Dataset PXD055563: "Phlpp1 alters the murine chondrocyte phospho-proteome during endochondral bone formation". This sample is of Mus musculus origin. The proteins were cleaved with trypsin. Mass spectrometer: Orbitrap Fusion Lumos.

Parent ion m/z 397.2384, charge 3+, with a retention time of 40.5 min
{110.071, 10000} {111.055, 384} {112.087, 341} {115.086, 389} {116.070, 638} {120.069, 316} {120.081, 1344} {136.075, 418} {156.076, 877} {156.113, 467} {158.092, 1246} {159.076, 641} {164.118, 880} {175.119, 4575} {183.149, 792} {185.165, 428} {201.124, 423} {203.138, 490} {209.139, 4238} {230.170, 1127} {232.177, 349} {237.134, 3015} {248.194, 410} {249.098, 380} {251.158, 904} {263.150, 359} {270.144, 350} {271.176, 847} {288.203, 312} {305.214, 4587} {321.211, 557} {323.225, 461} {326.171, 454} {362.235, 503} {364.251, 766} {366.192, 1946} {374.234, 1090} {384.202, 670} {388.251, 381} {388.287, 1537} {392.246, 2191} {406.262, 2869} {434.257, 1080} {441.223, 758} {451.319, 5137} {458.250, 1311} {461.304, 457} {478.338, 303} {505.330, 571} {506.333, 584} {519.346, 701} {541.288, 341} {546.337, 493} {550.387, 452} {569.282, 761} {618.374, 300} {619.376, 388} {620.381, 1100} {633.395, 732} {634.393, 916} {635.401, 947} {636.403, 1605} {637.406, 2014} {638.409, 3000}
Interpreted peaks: 451.319 y(1), 550.387 y(2), 237.134 b(2), 384.202 b(3), 441.223 b(4), 569.282 b(5), 366.192 b(3)-H2O, 209.139 a(2), 541.288 a(5), 110.071 immonium H, 120.081 immonium F, 305.214 tag ion
Peptide matches: {"HVFGQAVK(tmtpro)": "99%"}
PTMs: a TMTpro tag on K8 | Precursor error: -0.5 ppm | Intensity explained: 42% | From protein: Coronin-1C (Coro1c, Q9WUM4) | Residues: 12-19 | Protein's organism: Mus musculus | Precursor neutral mass: 1188.693 Da